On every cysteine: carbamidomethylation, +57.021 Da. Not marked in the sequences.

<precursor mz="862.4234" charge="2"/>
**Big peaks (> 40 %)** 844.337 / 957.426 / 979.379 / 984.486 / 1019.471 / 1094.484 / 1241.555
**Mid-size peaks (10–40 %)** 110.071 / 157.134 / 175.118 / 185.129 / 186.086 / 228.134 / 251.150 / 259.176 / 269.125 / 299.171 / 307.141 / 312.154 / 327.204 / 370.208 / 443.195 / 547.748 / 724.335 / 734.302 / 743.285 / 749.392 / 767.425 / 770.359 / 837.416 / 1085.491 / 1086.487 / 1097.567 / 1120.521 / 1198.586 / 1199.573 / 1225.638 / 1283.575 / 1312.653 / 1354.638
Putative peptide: ALGQLFHITCFTCR
Posterior probability: 99%
Other contenders: none
PTMs: only the fixed ones; Mass error: -0.7 ppm; Species: Bos taurus
Assigned peaks:
| m/z | ion |
|---|---|
| 175.118 | y1 |
| 743.285 | y5 |
| 844.337 | y6 |
| 957.426 | y7 |
| 1094.484 | y8 |
| 547.748 | y8++ |
| 1241.555 | y9 |
| 1354.638 | y10 |
| 770.359 | y12++ |
| 185.129 | b2 |
| 370.208 | b4 |
| 767.425 | b7 |
| 157.134 | a2 |
| 186.086 | internal GQ |
| 251.150 | internal HI |
| 299.171 | internal LGQ |
| 110.071 | H immonium |

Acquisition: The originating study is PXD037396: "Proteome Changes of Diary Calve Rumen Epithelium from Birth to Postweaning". The specimen is from Bos taurus. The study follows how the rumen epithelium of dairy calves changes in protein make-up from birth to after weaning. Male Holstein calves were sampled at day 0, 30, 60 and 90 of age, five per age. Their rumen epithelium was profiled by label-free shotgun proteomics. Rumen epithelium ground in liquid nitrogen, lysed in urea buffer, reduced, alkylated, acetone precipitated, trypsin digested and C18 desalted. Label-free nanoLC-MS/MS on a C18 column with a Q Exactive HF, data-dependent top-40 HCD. The sample: strain: Holstein; material: rumen epithelium. The digest was prepared with trypsin. Measured on Q Exactive HF (HCD).